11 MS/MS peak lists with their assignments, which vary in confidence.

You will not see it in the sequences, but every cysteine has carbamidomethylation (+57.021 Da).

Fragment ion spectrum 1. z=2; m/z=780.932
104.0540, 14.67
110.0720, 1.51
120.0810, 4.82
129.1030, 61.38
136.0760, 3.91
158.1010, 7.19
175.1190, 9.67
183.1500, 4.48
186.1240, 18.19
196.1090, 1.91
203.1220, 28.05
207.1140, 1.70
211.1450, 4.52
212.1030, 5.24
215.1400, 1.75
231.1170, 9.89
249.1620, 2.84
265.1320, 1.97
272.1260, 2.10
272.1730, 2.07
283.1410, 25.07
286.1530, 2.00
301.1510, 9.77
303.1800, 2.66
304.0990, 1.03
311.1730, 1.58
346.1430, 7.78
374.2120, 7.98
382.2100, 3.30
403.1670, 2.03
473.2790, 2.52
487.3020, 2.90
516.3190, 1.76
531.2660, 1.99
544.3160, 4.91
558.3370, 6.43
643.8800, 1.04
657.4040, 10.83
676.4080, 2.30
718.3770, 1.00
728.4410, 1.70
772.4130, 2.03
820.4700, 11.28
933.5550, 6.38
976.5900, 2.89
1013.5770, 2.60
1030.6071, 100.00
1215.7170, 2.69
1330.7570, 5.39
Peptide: MVDGKPLYVALAQR, 0.99
Modified residues: none
Matched intensity: 68%
Species: Neurospora crassa
Interpreted peaks: 175.1190: y1 +R; 303.1800: y2 +Q; 374.2120: y3 +A; 487.3020: y4 +L; 558.3370: y5 +A; 657.4040: y6 +V; 820.4700: y7 +Y; 933.5550: y8 +L; 1030.6071: y9 +P; 1215.7170: y11 +GK; 1330.7570: y12 +D; 231.1170: b2 +MV; 346.1430: b3 +D; 403.1670: b4 +G; 531.2660: b5 +K; 286.1530: y2-NH3; 1013.5770: y9-NH3; 203.1220: a2; 772.4130: precursor-NH3^2; 183.1500: int PL-CO; 186.1240: int GK; 211.1450: int PL; 272.1260: int VDG; 301.1510: int DGK; 473.2790: int PLYV; 544.3160: int PLYVA; 104.0540: immonium M; 136.0760: immonium Y

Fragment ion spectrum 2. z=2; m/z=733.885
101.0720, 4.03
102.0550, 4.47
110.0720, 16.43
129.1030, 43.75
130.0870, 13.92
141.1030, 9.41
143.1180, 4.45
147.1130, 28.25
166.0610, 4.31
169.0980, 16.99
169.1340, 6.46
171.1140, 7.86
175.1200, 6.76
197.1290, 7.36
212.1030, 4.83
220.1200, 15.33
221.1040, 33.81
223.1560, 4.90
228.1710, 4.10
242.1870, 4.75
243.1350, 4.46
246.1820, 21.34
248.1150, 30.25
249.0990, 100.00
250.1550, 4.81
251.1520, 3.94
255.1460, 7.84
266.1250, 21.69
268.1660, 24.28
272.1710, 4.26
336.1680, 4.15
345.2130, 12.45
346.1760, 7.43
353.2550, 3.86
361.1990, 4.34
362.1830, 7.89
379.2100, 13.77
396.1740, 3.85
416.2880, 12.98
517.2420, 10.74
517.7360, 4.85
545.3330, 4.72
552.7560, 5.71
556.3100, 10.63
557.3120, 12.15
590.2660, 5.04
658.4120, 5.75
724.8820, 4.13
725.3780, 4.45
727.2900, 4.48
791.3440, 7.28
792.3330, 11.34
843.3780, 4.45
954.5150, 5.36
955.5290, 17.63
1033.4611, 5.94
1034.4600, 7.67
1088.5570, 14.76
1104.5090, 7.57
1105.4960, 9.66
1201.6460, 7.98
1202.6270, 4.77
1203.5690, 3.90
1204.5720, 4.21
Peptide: QHIGGNSDLEAVVK, 0.99
Modified residues: none
Matched intensity: 66%
Species: Neurospora crassa
Interpreted peaks: 147.1130: y1 +K; 246.1820: y2 +V; 416.2880: y4 +AV; 545.3330: y5 +E; 658.4120: y6 +L; 1088.5570: y11; 1201.6460: y12 +I; 266.1250: b2 +QH; 379.2100: b3 +I; 129.1030: y1-H2O; 130.0870: y1-NH3; 228.1710: y2-H2O; 248.1150: b2-H2O; 249.0990: b2-NH3; 361.1990: b3-H2O; 362.1830: b3-NH3; 590.2660: b6-NH3; 791.3440: b8-H2O; 792.3330: b8-NH3; 396.1740: b8-H2O^2; 1034.4600: b10-NH3; 517.2420: b10-H2O^2; 517.7360: b10-NH3^2; 1104.5090: b11-H2O; 1105.4960: b11-NH3; 552.7560: b11-H2O^2; 1203.5690: b12-H2O; 1204.5720: b12-NH3; 101.0720: a1; 724.8820: precursor-H2O^2; 725.3780: precursor-NH3^2; 143.1180: int IG-CO; 171.1140: int IG; 223.1560: int HI-CO; 243.1350: int LE; 251.1520: int HI; 102.0550: immonium E; 110.0720: immonium H

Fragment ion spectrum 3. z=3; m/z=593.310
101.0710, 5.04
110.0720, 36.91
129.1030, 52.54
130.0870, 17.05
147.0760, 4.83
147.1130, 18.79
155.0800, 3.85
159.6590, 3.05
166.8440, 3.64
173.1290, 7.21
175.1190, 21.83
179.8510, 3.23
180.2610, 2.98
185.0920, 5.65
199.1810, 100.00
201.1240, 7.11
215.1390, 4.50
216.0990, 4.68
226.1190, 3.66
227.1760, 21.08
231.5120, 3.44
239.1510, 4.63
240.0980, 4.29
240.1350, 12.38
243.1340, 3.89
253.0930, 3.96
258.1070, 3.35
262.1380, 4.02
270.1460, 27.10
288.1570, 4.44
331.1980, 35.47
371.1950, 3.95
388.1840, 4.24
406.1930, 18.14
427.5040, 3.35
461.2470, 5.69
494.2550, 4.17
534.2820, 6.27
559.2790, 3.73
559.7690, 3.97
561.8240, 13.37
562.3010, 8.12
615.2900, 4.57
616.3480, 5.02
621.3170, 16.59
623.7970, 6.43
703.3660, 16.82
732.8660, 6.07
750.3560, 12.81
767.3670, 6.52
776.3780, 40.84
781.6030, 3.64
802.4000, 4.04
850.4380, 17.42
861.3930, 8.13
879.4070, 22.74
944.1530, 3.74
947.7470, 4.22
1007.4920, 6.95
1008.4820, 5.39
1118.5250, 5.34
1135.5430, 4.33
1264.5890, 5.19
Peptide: IISSIEQKEESKGSDK, 0.99
Modified residues: none
Matched intensity: 60%
Species: Neurospora crassa
Interpreted peaks: 147.1130: y1 +K; 262.1380: y2 +D; 406.1930: y4 +GS; 534.2820: y5 +K; 621.3170: y6 +S; 750.3560: y7 +E; 879.4070: y8 +E; 1007.4920: y9 +K; 1135.5430: y10 +Q; 1264.5890: y11 +E; 732.8660: y13^2 +SI; 776.3780: y14^2 +S; 227.1760: b2 +II; 129.1030: y1-H2O; 130.0870: y1-NH3; 388.1840: y4-H2O; 861.3930: y8-H2O; 1118.5250: y10-NH3; 559.2790: y10-H2O^2; 559.7690: y10-NH3^2; 623.7970: y11-H2O^2; 767.3670: y14-H2O^2; 199.1810: a2; 173.1290: int IS-CO; 201.1240: int IS; 215.1390: int IE-CO; 240.0980: int EQ-H2O; 243.1340: int IE; 258.1070: int EQ; 101.0710: immonium Q

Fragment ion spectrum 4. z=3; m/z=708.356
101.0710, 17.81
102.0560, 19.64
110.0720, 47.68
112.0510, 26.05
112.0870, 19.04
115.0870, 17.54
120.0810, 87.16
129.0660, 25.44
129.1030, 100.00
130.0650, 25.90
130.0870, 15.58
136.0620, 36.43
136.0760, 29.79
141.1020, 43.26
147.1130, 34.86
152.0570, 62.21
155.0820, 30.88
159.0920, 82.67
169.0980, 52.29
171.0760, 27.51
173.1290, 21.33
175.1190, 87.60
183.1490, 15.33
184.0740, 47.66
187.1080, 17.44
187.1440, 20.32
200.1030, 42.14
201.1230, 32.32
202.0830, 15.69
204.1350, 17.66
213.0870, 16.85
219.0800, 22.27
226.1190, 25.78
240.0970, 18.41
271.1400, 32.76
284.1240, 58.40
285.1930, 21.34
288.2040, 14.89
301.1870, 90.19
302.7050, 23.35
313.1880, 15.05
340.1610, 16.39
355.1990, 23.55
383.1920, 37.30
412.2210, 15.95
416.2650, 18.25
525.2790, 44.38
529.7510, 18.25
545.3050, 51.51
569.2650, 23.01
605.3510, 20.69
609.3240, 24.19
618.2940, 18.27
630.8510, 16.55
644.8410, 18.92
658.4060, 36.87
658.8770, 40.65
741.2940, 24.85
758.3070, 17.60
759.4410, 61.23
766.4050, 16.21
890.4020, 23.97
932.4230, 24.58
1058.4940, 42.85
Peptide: AGAIAPADVWIPAGNTGMEPGK, 0.90
Modified residues: none
Matched intensity: 37%
Species: Neurospora crassa
Interpreted peaks: 147.1130: y1 +K; 204.1350: y2 +G; 301.1870: y3 +P; 618.2940: y6 +GME; 890.4020: y9 +GNT; 1058.4940: y11 +PA; 529.7510: y11^2; 129.0660: b2 +AG; 200.1030: b3 +A; 313.1880: b4 +I; 766.4050: b9; 129.1030: y1-H2O; 130.0870: y1-NH3; 187.1080: y2-NH3; 412.2210: y4-H2O; 101.0710: a2; 285.1930: a4; 226.1190: int PAG; 284.1240: int PAD; 340.1610: int PAGN; 383.1920: int PADV; 102.0560: immonium E; 159.0920: immonium W

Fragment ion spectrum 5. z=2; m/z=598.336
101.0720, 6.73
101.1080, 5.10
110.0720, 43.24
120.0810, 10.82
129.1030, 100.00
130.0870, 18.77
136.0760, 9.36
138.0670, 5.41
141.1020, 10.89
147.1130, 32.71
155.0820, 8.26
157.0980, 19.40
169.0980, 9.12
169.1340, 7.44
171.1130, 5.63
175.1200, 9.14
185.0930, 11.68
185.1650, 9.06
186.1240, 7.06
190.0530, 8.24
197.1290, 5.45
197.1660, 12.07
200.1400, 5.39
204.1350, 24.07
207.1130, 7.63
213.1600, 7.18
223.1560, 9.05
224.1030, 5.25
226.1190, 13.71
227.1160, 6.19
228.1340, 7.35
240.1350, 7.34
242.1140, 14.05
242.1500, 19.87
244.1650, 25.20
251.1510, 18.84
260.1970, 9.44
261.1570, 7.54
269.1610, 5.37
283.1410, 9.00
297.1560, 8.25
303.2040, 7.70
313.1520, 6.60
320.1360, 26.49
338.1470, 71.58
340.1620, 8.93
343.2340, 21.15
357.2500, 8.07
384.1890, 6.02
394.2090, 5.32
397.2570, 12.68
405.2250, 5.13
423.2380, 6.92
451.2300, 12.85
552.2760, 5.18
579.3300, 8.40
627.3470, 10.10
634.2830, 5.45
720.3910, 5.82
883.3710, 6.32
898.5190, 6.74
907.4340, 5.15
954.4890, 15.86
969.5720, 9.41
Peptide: KISFTGSTAVGK, 0.90
Modified residues: none
Matched intensity: 27%
Species: Neurospora crassa
Interpreted peaks: 147.1130: y1 +K; 204.1350: y2 +G; 303.2040: y3 +V; 720.3910: y8; 954.4890: y10 +SF; 129.1030: y1-H2O; 130.0870: y1-NH3; 186.1240: y2-H2O; 101.1080: a1; 120.0810: immonium F

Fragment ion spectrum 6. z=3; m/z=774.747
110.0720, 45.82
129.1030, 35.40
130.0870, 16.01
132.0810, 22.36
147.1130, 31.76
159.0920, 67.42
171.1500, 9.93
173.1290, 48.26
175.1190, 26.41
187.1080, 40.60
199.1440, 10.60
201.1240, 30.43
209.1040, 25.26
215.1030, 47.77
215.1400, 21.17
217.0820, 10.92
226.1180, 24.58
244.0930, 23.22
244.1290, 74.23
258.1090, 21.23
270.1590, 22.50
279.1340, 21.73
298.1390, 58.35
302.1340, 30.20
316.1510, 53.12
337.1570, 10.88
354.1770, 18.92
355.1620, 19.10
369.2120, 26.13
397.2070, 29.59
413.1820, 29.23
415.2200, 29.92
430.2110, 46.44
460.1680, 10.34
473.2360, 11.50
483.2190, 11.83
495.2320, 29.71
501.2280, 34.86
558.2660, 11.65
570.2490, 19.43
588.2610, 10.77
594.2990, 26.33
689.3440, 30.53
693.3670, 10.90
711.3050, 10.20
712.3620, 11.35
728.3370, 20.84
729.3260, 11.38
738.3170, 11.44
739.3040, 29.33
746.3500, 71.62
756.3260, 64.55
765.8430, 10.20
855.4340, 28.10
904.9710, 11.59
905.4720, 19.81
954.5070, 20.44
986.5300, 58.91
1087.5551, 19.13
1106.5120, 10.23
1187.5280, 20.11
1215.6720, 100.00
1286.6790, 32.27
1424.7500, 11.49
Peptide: VDTVVVSAQHAPEITTEELRK, 0.90
Modified residues: none
Matched intensity: 35%
Species: Neurospora crassa
Interpreted peaks: 147.1130: y1 +K; 1215.6720: y10; 1286.6790: y11 +A; 855.4340: y15^2; 904.9710: y16^2 +V; 954.5070: y17^2 +V; 215.1030: b2 +VD; 316.1510: b3 +T; 415.2200: b4 +V; 129.1030: y1-H2O; 130.0870: y1-NH3; 298.1390: b3-H2O; 397.2070: b4-H2O; 594.2990: b12-NH3^2; 187.1080: a2; 110.0720: immonium H; 905.4720: y16^2 M+1

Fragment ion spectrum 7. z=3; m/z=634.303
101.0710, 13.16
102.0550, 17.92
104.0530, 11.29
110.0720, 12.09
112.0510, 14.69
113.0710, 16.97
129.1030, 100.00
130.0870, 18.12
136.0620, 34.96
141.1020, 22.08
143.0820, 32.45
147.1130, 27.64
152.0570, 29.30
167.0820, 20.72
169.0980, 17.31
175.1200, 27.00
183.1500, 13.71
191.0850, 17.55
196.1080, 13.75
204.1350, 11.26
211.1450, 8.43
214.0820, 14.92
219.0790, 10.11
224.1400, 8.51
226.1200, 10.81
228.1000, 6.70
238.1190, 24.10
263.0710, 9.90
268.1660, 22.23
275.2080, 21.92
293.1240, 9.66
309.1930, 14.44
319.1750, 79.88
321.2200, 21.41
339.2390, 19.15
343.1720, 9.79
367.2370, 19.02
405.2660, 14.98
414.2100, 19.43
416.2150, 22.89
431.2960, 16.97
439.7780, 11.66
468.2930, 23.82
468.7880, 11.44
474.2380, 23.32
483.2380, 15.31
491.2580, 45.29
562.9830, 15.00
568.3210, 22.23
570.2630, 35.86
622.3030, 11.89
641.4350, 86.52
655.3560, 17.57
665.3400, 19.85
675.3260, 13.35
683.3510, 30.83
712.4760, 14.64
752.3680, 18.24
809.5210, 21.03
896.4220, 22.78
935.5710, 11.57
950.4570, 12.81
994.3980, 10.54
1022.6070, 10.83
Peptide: RGEAS[+79.9663]SISGS[+79.9663]PAPLGVKK, 0.55 or RGEASS[+79.9663]ISGS[+79.9663]PAPLGVKK, 0.40
Species: Neurospora crassa
Interpreted peaks (best match): 147.1130: y1 +K; 275.2080: y2 +K; 431.2960: y4 +GV; 641.4350: y6 +PL; 321.2200: y6^2; 712.4760: y7 +A; 809.5210: y8 +P; 405.2660: y8^2; 343.1720: b3 +RGE; 414.2100: b4 +A; 129.1030: y1-H2O; 130.0870: y1-NH3; 439.7780: y9-H3PO4^2; 935.5710: y10-H3PO4; 1022.6070: y11-H3PO4; 570.2630: b6-H3PO4; 683.3510: b7-H3PO4; 994.3980: b10-H3PO4; 268.1660: int PLG; 367.2370: int PLGV; 102.0550: immonium E

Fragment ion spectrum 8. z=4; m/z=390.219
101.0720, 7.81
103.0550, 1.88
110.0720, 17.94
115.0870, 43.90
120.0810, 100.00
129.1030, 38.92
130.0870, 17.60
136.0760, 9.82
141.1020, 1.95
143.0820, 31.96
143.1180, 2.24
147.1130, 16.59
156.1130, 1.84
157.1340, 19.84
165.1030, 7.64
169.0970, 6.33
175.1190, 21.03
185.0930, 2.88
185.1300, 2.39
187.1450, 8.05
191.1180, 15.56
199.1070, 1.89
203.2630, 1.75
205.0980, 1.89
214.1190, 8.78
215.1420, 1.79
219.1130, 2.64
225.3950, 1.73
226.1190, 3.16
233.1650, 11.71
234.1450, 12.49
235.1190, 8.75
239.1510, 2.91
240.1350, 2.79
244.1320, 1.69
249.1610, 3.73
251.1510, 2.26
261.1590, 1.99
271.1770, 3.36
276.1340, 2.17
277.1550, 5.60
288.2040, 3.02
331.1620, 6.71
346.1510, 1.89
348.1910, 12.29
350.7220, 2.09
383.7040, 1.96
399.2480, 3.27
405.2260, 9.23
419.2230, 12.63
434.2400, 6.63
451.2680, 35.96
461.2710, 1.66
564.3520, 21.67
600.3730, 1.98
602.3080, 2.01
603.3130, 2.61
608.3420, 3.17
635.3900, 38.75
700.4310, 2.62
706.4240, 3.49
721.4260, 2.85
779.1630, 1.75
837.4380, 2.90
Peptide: AFQKQPHIFLNSK, 0.99
Modified residues: none
Matched intensity: 42%
Species: Neurospora crassa
Interpreted peaks: 147.1130: y1 +K; 234.1450: y2 +S; 348.1910: y3 +N; 461.2710: y4 +L; 608.3420: y5 +F; 721.4260: y6 +I; 219.1130: b2 +AF; 837.4380: b7; 419.2230: b7^2; 129.1030: y1-H2O; 130.0870: y1-NH3; 331.1620: y3-NH3; 191.1180: a2; 101.0720: immonium Q; 110.0720: immonium H; 120.0810: immonium F

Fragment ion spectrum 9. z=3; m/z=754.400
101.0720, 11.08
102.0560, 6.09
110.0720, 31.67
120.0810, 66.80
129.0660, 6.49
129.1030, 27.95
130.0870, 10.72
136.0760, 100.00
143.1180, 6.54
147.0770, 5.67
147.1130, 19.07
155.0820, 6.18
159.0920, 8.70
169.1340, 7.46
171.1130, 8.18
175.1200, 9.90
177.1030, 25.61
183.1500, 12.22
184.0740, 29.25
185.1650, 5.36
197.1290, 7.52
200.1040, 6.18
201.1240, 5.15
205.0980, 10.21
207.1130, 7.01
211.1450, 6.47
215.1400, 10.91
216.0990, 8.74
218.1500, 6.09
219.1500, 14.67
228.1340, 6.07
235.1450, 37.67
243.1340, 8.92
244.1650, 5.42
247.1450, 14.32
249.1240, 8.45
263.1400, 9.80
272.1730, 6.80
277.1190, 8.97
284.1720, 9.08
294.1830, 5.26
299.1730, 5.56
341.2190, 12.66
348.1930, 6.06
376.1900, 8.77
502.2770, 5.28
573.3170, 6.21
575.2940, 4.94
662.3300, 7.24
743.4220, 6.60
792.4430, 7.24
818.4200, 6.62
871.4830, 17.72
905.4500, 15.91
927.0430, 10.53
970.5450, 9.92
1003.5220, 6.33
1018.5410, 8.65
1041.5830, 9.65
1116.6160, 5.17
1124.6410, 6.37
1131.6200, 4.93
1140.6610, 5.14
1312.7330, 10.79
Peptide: GFYGGNGIVGAQVAVGAGLAFAHK, 0.90
Modified residues: none
Matched intensity: 53%
Species: Neurospora crassa
Interpreted peaks: 147.1130: y1 +K; 284.1720: y2 +H; 502.2770: y4 +FA; 573.3170: y5 +A; 743.4220: y7 +GL; 871.4830: y9 +GA; 970.5450: y10 +V; 1041.5830: y11 +A; 1140.6610: y12 +V; 205.0980: b2 +GF; 129.1030: y1-H2O; 130.0870: y1-NH3; 177.1030: a2; 129.0660: int GA; 143.1180: int GI-CO; 171.1130: int GI; 200.1040: int AQ; 228.1340: int QV; 299.1730: int AQV; 341.2190: int IVGA; 101.0720: immonium Q; 110.0720: immonium H; 120.0810: immonium F; 136.0760: immonium Y

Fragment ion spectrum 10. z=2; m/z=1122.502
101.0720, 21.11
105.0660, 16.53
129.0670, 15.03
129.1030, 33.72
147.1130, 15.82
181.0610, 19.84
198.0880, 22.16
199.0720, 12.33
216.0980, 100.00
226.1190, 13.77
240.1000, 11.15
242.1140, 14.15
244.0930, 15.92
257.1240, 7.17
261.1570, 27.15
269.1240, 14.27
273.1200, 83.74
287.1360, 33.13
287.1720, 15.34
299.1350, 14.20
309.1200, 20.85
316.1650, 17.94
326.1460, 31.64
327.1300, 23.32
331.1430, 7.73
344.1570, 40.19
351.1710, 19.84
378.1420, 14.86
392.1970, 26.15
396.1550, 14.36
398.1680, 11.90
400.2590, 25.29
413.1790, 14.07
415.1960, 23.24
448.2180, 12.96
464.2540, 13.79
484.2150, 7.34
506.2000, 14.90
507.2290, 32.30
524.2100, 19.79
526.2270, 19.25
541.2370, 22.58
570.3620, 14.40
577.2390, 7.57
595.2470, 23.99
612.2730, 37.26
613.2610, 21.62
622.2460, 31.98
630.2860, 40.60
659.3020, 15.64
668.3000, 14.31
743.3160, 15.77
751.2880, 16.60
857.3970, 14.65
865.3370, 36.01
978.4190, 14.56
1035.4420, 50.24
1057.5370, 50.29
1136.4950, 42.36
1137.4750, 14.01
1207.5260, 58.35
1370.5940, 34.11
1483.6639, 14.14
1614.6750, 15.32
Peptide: SQGASQAMLYATGLNEDDMNK, 0.99
Modified residues: none
Matched intensity: 66%
Species: Neurospora crassa
Interpreted peaks: 147.1130: y1 +K; 261.1570: y2 +N; 392.1970: y3 +M; 507.2290: y4 +D; 622.2460: y5 +D; 751.2880: y6 +E; 865.3370: y7 +N; 978.4190: y8 +L; 1035.4420: y9 +G; 1136.4950: y10 +T; 1207.5260: y11 +A; 1370.5940: y12 +Y; 1483.6639: y13 +L; 216.0980: b2 +SQ; 273.1200: b3 +G; 344.1570: b4 +A; 630.2860: b7 +SQA; 129.1030: y1-H2O; 198.0880: b2-H2O; 199.0720: b2-NH3; 326.1460: b4-H2O; 327.1300: b4-NH3; 413.1790: b5-H2O; 541.2370: b6-H2O; 612.2730: b7-H2O; 613.2610: b7-NH3; 743.3160: b8-H2O; 129.0670: int GA; 244.0930: int NE; 257.1240: int QGA; 269.1240: int ASQ-H2O; 287.1360: int ASQ; 331.1430: int QAM; 101.0720: immonium Q

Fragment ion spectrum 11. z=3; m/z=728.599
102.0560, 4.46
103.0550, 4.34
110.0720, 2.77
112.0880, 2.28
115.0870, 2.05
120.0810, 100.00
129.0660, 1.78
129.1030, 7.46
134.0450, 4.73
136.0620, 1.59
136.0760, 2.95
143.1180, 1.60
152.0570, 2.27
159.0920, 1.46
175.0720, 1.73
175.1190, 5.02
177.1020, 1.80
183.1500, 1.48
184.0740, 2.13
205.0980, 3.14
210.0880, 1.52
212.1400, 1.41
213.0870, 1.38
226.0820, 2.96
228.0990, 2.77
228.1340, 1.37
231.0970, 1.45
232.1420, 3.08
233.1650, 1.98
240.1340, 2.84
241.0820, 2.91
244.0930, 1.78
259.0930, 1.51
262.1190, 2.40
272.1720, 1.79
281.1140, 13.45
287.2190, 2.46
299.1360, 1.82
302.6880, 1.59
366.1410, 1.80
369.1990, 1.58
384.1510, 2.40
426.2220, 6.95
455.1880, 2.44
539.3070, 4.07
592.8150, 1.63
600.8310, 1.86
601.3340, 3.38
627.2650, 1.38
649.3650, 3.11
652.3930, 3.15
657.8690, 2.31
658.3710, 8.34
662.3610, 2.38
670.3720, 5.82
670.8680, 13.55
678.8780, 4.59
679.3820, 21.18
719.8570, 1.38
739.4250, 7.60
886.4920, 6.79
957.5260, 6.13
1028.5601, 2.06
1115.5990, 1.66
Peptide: EEEKEES[+79.9663]DEDDGGFGGLFD, 0.60
Interpreted peaks: 134.0450: y1 +D; 281.1140: y2 +F; 259.0930: b2 +EE; 241.0820: b2-H2O; 627.2650: b5-H2O; 102.0560: a1; 231.0970: a2; 177.1020: int GF-CO; 205.0980: int GF; 228.1340: int GGL; 262.1190: int GGF; 120.0810: immonium F

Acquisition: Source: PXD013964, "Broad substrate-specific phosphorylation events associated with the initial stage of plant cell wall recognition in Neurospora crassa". Derived from Neurospora crassa. The proteins had been digested by trypsin. Mass spectrometer: Q Exactive.